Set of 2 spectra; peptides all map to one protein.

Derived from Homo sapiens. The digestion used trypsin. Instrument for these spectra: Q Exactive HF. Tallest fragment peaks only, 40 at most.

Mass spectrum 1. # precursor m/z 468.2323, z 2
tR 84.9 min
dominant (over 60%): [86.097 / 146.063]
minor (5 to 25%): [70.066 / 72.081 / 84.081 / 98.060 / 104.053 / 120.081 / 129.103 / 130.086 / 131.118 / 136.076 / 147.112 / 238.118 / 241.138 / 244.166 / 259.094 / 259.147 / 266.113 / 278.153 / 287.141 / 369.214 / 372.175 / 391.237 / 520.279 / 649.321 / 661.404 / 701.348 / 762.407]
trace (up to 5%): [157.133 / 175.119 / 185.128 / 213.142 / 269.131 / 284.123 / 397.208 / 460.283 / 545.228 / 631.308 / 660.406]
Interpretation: (+26.02)-M(+15.99)LEEIMK
Match confidence: 90%
Alternative assignments: none
Peak annotations: Imm-L/I = 86.097, a1 = 146.063, a2 = 259.147, y2 = 278.153, y5 = 649.321, y1 = 147.112, int LEE = 372.175, y6 = 762.407, Imm-M = 104.053, y1-H2O = 129.103, Imm-K-NH3 = 84.081, int EE = 259.094, y4 = 520.279, y3 = 391.237, y1-NH3 = 130.086, b2 = 287.141, b4 = 545.228, b2-H2O = 269.131, y5-H2O = 631.308

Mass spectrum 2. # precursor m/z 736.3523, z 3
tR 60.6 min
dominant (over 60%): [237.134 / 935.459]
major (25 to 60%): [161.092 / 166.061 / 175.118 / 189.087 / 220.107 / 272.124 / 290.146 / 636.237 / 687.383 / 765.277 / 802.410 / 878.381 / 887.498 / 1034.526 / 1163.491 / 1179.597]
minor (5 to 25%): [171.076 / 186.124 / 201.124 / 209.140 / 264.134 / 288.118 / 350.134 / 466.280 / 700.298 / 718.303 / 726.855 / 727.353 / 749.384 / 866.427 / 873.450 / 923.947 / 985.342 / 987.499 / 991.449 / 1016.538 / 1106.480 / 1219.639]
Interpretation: TSTADYAMFK(+57.02)VGPEADKYR
Match confidence: 85%
Alternative assignments: none
Peak annotations: y8 = 935.459, y9 = 1034.526, y1 = 175.118, a2 = 161.092, b2 = 189.087, b3-H2O = 272.124, b2-H2O = 171.076, y3 = 466.280, y14^2+ = 866.427, y12^2+ = 749.384, y10 = 1219.639, y15^2+ = 923.947, int TAD = 288.118, int ADY = 350.134

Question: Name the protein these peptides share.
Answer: Fibrinogen gamma chain (FGG, P02679).

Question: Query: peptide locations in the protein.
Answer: MLEEIMK (115-121), TSTADYAMFKVGPEADKYR (283-301).

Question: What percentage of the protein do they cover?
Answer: Coverage by residue: 26 of 453 (6%).